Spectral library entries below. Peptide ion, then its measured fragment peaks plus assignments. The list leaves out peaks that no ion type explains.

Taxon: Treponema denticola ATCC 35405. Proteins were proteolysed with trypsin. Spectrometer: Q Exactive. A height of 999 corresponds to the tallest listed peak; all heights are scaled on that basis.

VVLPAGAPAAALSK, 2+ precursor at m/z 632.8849
199.144: I = 999 = b2
171.149: I = 811 = a2
657.393: I = 654 = y7
297.156: I = 369 = int(PAGA)
785.452: I = 341 = y9
141.102: I = 338 = int(PA-CO)
226.119: I = 309 = int(PAG)
311.171: I = 309 = int(APAA)
953.542: I = 295 = y11
169.097: I = 282 = int(PA)
856.489: I = 265 = y10
240.134: I = 171 = int(APA)
477.274: I = 167 = y11++
424.255: I = 160 = int(PAAAL)
129.102: I = 157 = y1-H2O
234.145: I = 143 = y2
347.228: I = 109 = y3
418.267: I = 107 = y4
147.113: I = 100 = y1
489.303: I = 88 = y5
465.245: I = 67 = int(PAGAPA)
211.144: I = 66 = int(LP)
394.209: I = 62 = int(PAGAP)
511.286: I = 60 = int(PAAALS)
183.149: I = 58 = int(LP-CO)
728.431: I = 49 = y8
130.086: I = 47 = y1-NH3
639.379: I = 36 = y7-H2O
329.199: I = 35 = y7++
216.134: I = 34 = y2-H2O
312.227: I = 30 = b3
201.123: I = 29 = int(LS)
560.337: I = 28 = y6
Confidence: 0.99

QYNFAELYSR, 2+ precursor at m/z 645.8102
136.076: I = 999 = Imm-Y
738.378: I = 938 = y6
999.489: I = 851 = y8
120.081: I = 797 = Imm-F
389.145: I = 774 = b3-NH3
538.299: I = 685 = y4
667.342: I = 616 = y5
175.119: I = 599 = y1
264.134: I = 535 = a2
885.446: I = 522 = y7
274.119: I = 419 = b2-H2O
275.102: I = 394 = b2-NH3
425.215: I = 342 = y3
262.151: I = 255 = y2
219.113: I = 251 = int(FA)
388.160: I = 226 = b3-H2O
245.125: I = 225 = y2-NH3
982.466: I = 213 = y8-NH3
408.189: I = 208 = y3-NH3
234.124: I = 197 = int(NF-CO)
262.119: I = 185 = int(NF)
158.092: I = 155 = y1-NH3
1162.553: I = 150 = y9
314.171: I = 144 = int(AEL)
292.129: I = 140 = b2
649.332: I = 139 = y5-H2O
536.214: I = 136 = b4-NH3
215.139: I = 134 = int(EL-CO)
636.804: I = 118 = precursor-H2O++
348.155: I = 112 = int(FAE)
333.155: I = 108 = int(NFA)
201.087: I = 107 = int(AE)
462.197: I = 102 = int(NFAE)
278.114: I = 95 = int(YN)
406.170: I = 91 = b3
243.132: I = 86 = int(EL)
735.310: I = 85 = b6-H2O
183.077: I = 82 = int(AE-H2O)
521.275: I = 73 = y4-NH3
Confidence: 0.99